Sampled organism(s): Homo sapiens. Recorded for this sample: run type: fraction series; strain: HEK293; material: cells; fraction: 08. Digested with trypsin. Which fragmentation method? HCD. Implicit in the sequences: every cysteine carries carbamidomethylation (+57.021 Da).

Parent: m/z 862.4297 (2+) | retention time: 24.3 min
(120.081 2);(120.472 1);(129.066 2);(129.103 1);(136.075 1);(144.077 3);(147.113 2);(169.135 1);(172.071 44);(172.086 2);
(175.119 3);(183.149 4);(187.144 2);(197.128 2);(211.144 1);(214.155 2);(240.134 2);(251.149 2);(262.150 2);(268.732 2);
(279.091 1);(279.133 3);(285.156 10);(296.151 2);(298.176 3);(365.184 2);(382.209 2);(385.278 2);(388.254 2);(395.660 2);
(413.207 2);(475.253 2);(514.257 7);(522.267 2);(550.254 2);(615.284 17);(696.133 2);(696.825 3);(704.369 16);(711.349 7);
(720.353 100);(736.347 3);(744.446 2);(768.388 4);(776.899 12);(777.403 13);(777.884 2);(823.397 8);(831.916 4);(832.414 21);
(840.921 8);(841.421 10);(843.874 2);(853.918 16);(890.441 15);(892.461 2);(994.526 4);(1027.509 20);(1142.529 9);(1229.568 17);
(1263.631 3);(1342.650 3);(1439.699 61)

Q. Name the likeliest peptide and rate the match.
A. (carb)-QIPISDHWSQNLSR - 99%

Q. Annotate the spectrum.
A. 175.119 [y1+]; 262.150 [y2+]; 704.369 [y6+]; 890.441 [y7+]; 1027.509 [y8+]; 514.257 [y8++]; 1142.529 [y9+]; 1229.568 [y10+]; 615.284 [y10++]; 1342.650 [y11+]; 1439.699 [y12+]; 720.353 [y12++]; 776.899 [y13++]; 172.071 [b1+]; 285.156 [b2+]; 382.209 [b3+]; 711.349 [y12-H2O++]; 768.388 [y13-NH3++]; 365.184 [b3-NH3+]; 144.077 [a1+]; 853.918 [prec-NH3++]; 183.149 [internal IP-CO]; 211.144 [internal IP]; 298.176 [internal PIS]; 777.403 [y13++ M+1]

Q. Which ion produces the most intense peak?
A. The peak at m/z 720.353 is y12++: the last 12 residues (PISDHWSQNLSR), charge 2+.

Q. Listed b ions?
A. b1, b2 and b3.